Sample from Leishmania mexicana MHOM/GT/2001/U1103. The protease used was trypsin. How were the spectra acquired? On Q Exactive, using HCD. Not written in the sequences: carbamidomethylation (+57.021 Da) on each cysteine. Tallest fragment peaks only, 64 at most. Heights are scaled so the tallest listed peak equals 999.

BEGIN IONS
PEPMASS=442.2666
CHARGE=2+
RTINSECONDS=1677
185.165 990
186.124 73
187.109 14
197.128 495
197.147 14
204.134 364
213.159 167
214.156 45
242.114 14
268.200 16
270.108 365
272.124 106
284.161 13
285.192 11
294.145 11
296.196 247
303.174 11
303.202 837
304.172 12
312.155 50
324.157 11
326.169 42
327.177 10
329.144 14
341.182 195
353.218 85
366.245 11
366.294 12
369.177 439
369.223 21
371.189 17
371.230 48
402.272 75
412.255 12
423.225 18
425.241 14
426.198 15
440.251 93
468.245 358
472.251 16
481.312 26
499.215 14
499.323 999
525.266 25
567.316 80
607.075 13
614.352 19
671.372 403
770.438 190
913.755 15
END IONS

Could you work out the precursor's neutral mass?
882.519 Da. Working: subtract the proton mass 1.00728 from the m/z, then multiply by 2.

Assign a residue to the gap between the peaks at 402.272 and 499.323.
The gap equals 97.051 and corresponds to proline (P), which has a residue mass of 97.053.

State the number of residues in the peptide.
The peptide has 9 residues.

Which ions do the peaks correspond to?
185.165 → a2
186.124 → y2-H2O
187.109 → y2-NH3
197.128 → internal PV
204.134 → y2
213.159 → b2
270.108 → internal GDP
272.124 → internal VGD
285.192 → y3-H2O
296.196 → internal PVV
303.202 → y3
312.155 → internal DPV
353.218 → internal PVVG
369.177 → internal VGDP
402.272 → y4
499.323 → y5
614.352 → y6
671.372 → y7
770.438 → y8

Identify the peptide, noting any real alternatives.
IVGDPVVGK
Posterior probability: 99%

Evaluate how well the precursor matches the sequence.
The m/z should be 442.2660 in theory, so the error is +1.3 ppm.